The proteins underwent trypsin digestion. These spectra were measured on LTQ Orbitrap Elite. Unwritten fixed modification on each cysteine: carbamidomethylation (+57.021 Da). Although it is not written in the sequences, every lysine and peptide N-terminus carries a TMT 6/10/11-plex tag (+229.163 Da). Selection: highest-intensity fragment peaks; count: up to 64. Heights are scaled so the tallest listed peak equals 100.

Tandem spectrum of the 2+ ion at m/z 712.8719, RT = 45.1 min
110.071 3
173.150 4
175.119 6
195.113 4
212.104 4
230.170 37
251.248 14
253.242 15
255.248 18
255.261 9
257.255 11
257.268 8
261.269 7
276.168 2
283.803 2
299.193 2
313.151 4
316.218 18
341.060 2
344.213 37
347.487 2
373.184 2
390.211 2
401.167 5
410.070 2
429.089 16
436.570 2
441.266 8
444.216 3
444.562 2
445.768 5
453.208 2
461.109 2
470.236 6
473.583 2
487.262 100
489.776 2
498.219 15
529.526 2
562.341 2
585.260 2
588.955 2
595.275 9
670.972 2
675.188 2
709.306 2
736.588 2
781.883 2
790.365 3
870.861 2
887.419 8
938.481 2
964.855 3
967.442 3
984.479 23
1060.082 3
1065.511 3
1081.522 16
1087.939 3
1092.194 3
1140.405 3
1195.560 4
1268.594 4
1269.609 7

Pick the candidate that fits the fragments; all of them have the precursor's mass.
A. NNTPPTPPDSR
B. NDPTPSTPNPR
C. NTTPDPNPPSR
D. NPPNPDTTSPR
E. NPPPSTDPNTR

Option E, NPPPSTDPNTR. Matching the b and y ions to the spectrum gives 3 for A, 3 for B, 3 for C, 7 for D and 12 for E.

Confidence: 99%
Peak assignments: 175.119 is y1 | 276.168 is y2 | 390.211 is y3 | 487.262 is y4 | 790.365 is y7 | 887.419 is y8 | 444.216 is y8++ | 984.479 is y9 | 1081.522 is y10 | 344.213 is b1 | 441.266 is b2 | 938.481 is b7 | 373.184 is y3-NH3 | 470.236 is y4-NH3 | 585.260 is y5-NH3 | 967.442 is y9-NH3 | 316.218 is a1 | 195.113 is PP internal | 212.104 is PN internal | 313.151 is PNT internal | 401.167 is PSTD internal | 498.219 is PPSTD internal | 595.275 is PPPSTD internal | 230.170 is whole tag